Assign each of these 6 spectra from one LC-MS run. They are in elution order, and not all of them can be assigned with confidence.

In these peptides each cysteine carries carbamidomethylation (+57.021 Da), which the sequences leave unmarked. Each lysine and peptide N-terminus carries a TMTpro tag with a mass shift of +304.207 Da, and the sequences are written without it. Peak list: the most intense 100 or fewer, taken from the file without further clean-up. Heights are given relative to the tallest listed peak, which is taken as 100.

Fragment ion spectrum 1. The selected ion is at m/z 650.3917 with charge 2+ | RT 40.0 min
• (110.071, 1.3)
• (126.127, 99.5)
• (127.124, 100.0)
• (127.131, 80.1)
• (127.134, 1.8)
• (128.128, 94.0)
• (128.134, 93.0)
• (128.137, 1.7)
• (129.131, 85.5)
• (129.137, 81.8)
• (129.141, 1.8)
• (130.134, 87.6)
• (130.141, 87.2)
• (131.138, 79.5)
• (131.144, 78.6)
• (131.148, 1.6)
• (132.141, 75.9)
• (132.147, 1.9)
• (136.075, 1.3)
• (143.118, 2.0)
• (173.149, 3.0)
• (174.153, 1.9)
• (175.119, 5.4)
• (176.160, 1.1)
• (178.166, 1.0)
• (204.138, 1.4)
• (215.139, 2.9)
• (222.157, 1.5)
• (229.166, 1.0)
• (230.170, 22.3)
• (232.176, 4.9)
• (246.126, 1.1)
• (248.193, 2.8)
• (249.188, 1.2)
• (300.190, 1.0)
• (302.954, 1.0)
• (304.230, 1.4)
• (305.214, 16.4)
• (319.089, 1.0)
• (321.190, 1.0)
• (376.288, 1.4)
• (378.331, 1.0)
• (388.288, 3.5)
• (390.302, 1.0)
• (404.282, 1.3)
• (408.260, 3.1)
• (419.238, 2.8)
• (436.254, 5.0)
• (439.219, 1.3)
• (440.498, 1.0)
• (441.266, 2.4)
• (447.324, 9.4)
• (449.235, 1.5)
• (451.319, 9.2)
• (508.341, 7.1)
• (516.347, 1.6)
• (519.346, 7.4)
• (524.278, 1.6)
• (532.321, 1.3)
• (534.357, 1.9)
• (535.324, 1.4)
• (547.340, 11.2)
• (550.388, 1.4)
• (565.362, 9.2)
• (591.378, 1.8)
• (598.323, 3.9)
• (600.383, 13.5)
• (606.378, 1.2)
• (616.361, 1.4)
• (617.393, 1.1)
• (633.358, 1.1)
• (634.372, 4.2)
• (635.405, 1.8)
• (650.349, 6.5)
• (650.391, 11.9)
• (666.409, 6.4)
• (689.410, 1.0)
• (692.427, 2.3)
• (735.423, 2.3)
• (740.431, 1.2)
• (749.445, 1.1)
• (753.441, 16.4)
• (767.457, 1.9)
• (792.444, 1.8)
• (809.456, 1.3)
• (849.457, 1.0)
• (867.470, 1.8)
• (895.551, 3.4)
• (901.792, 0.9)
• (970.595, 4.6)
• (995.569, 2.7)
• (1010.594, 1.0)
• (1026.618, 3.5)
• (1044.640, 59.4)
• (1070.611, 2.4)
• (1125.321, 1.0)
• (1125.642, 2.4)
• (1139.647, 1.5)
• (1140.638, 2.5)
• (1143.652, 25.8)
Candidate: ITSEGGK (0.30)
Neutral mass: 1298.769 Da
Assignments: 126.127: reporter ion, 127.124: reporter ion, 127.131: reporter ion, 127.134: reporter ion, 128.128: reporter ion, 128.134: reporter ion, 128.137: reporter ion, 129.131: reporter ion, 129.137: reporter ion, 129.141: reporter ion, 130.134: reporter ion, 130.141: reporter ion, 131.138: reporter ion, 131.144: reporter ion, 131.148: reporter ion, 132.141: reporter ion, 132.147: reporter ion, 305.214: tag ion, 390.302: a1, 451.319: y1, 508.341: y2, 519.346: b2, 565.362: y3, 606.378: b3, 650.391: precursor++, 735.423: b4, 792.444: b5, 849.457: b6

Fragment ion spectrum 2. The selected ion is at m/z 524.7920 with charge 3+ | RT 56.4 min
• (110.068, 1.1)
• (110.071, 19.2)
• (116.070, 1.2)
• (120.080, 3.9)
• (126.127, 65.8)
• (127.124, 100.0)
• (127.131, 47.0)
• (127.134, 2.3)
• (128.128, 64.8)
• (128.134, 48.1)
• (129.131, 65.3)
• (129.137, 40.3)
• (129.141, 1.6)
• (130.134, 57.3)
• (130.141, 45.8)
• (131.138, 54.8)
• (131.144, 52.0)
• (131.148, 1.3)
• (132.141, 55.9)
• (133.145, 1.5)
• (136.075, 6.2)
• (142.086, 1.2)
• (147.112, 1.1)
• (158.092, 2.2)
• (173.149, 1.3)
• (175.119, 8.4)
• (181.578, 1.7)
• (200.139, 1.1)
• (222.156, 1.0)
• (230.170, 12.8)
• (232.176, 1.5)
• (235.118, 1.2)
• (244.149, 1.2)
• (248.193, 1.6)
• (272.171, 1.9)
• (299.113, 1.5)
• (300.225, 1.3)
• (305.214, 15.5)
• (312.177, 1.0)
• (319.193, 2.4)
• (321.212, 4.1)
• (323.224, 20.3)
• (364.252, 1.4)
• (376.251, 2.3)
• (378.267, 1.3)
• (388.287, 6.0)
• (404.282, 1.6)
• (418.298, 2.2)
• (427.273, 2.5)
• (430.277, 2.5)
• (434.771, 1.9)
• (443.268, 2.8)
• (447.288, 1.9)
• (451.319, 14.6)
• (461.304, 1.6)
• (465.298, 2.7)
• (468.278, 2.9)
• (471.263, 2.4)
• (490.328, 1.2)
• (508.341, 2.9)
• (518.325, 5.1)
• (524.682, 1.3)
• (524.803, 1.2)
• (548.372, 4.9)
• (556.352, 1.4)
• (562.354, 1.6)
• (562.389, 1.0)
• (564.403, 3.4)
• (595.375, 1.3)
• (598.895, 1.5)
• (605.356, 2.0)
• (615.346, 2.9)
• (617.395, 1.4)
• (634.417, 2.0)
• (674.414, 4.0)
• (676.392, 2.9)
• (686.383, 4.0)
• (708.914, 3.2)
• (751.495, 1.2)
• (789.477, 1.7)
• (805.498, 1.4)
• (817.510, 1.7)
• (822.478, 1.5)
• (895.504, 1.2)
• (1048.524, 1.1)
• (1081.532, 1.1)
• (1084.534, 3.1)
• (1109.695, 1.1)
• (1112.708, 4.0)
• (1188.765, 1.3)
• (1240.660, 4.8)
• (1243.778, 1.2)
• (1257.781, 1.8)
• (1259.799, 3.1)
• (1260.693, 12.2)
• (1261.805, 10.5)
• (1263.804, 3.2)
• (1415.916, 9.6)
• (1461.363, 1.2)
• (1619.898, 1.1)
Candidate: unknown
Neutral mass: 1571.354 Da

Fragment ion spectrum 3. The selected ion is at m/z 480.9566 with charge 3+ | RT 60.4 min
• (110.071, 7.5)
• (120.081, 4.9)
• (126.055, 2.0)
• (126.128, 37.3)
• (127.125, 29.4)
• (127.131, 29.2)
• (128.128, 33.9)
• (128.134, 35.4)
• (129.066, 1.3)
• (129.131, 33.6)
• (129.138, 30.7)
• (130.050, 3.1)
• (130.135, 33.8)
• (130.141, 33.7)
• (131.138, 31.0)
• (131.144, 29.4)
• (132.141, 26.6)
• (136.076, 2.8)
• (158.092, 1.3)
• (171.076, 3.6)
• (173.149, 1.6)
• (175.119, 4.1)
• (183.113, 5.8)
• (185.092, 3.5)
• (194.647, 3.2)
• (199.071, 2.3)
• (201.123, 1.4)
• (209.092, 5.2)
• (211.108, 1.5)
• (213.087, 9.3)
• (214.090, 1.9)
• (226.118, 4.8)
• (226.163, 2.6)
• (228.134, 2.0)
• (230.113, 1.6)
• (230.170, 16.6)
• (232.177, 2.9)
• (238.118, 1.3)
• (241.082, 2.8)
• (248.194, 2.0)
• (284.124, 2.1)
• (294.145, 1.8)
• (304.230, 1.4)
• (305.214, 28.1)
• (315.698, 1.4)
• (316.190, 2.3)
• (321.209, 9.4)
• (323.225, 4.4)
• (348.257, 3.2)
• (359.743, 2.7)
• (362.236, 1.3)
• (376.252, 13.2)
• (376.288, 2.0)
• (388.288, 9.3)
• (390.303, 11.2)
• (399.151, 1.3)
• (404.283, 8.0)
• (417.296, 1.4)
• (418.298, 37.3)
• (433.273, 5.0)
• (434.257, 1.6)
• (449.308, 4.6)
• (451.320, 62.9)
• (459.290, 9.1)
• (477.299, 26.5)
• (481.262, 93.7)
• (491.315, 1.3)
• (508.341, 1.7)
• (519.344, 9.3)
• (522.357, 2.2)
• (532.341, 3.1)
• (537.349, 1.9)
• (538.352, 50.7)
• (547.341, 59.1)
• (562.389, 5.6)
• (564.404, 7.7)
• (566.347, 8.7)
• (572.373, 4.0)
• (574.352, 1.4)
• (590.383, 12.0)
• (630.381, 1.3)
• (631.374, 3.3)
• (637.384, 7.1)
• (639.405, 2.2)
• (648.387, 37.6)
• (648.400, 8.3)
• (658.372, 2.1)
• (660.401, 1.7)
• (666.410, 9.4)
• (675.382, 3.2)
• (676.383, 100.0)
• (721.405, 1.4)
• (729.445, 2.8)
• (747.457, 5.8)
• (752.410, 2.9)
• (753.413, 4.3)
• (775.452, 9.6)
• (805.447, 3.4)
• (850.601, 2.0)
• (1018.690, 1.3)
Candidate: LEEVQSK (0.75)
Neutral mass: 1439.848 Da
Assignments: 126.128: reporter ion, 127.125: reporter ion, 127.131: reporter ion, 128.128: reporter ion, 128.134: reporter ion, 129.131: reporter ion, 129.138: reporter ion, 130.135: reporter ion, 130.141: reporter ion, 131.138: reporter ion, 131.144: reporter ion, 132.141: reporter ion, 226.163: y1++, 228.134: internal-VQ, 305.214: tag ion, 390.303: a1, 418.298: b1, 451.320: y1, 519.344: a2, 538.352: y2, 547.341: b2, 648.387: a3, 648.400: y3-H2O, 658.372: b3-H2O, 666.410: y3, 676.383: b3, 747.457: a4, 775.452: b4

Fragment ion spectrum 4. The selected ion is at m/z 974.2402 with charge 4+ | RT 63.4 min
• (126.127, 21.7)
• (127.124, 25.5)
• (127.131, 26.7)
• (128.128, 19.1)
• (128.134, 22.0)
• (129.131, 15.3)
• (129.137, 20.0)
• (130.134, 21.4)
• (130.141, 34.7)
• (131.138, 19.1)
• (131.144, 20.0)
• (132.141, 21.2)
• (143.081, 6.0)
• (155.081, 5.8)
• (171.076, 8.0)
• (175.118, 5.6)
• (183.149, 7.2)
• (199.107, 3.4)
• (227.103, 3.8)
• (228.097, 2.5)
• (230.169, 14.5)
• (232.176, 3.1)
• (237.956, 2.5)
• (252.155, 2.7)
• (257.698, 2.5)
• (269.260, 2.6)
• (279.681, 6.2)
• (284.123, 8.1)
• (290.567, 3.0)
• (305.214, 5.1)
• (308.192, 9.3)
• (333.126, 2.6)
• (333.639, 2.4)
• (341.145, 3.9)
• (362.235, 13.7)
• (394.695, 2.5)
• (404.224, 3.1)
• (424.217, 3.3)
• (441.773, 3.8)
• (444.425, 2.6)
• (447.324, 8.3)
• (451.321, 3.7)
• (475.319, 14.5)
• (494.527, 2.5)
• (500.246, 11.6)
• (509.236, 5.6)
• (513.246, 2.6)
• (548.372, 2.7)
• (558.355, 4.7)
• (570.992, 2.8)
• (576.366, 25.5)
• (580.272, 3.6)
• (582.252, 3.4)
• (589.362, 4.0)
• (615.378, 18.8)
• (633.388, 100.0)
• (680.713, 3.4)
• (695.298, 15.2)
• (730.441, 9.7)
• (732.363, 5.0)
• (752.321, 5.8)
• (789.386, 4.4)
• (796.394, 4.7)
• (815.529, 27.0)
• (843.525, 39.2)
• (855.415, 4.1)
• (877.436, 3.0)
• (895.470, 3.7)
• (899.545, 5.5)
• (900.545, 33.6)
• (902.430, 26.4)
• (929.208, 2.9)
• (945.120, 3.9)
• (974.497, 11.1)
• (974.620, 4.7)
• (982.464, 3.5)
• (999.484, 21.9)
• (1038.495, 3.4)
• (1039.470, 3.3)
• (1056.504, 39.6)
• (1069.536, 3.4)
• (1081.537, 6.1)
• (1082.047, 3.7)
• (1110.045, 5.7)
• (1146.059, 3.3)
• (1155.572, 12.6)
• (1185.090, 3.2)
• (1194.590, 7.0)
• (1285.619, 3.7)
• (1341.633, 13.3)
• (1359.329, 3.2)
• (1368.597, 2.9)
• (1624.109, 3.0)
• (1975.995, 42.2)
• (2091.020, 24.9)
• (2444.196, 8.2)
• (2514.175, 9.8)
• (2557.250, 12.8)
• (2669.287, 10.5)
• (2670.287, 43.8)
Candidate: none found
Neutral mass: 3892.932 Da

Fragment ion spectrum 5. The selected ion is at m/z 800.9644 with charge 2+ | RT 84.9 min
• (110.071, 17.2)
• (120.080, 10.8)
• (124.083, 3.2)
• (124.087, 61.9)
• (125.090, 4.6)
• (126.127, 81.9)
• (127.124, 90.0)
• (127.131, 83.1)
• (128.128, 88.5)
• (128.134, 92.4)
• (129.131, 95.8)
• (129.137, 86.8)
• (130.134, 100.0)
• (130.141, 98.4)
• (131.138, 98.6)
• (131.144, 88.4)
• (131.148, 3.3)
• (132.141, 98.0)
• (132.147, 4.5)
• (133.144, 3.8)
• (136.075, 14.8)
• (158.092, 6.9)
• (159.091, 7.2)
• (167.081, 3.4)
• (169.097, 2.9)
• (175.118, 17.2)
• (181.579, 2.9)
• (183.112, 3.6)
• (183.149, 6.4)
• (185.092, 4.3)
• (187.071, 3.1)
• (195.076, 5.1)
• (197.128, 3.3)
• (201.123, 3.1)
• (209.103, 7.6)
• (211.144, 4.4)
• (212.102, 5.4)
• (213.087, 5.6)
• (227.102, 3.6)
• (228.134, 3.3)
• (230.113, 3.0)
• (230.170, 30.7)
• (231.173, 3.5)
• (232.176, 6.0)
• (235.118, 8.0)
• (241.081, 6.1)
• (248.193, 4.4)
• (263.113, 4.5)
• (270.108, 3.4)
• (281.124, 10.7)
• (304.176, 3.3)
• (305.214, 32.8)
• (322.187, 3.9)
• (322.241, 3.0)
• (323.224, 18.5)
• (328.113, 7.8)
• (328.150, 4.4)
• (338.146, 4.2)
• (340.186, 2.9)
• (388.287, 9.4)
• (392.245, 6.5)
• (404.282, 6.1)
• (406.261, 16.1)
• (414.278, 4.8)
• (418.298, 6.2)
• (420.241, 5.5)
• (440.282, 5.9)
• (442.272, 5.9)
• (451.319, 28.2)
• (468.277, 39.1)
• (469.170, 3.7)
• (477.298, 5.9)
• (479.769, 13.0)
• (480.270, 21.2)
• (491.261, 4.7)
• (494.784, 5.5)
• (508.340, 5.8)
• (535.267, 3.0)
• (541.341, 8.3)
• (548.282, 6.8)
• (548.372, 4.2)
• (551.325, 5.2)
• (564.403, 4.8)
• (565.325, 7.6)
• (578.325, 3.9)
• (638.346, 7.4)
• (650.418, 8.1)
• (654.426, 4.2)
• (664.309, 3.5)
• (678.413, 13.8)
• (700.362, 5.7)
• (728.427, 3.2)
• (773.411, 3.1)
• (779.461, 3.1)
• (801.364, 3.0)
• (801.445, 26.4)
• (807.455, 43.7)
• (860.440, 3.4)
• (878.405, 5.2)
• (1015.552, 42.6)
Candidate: unknown
Neutral mass: 1599.914 Da

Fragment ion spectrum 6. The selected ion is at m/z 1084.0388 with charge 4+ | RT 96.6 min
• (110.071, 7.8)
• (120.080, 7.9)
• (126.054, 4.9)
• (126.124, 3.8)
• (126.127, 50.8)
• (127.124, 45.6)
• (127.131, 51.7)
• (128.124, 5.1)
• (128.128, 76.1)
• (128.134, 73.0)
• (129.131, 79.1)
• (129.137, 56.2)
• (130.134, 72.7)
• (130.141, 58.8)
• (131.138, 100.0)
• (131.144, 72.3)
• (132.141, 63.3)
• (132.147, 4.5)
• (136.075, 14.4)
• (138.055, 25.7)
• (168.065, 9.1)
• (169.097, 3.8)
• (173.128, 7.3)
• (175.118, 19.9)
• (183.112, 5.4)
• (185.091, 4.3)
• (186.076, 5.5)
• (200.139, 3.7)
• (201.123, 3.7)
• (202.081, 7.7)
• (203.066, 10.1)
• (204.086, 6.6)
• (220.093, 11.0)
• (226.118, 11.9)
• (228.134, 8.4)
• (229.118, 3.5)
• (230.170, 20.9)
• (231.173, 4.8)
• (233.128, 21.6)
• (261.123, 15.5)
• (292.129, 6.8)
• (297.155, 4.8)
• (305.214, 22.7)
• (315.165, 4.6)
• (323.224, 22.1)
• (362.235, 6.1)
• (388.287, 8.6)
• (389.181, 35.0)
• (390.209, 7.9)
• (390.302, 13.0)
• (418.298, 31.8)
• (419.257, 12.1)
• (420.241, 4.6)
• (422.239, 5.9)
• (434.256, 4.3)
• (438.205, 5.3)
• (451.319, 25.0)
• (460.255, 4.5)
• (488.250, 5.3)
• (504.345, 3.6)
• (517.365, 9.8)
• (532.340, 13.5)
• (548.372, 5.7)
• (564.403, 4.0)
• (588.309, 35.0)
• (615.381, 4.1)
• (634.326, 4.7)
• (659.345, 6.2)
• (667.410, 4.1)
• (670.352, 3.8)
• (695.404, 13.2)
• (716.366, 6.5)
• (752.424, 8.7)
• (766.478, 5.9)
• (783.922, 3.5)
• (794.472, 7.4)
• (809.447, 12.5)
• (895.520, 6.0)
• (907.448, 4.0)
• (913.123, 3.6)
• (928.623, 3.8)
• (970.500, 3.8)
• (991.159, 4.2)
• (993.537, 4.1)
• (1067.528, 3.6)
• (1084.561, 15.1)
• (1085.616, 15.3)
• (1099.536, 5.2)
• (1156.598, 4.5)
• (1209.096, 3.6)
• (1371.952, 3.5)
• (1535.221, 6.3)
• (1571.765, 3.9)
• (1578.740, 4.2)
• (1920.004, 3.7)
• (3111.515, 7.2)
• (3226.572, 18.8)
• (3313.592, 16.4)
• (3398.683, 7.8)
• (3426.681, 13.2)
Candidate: unknown
Neutral mass: 4332.126 Da

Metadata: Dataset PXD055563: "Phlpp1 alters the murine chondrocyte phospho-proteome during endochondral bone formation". Taxon: Mus musculus. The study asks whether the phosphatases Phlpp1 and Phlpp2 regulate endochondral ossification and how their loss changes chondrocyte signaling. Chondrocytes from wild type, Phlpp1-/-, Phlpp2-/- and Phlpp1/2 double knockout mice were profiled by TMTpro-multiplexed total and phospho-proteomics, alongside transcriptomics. Sample details: material: chondrocytes; extract: total protein (unenriched); fraction: 01. Proteins were digested with trypsin. The measurements were made on Orbitrap Fusion Lumos.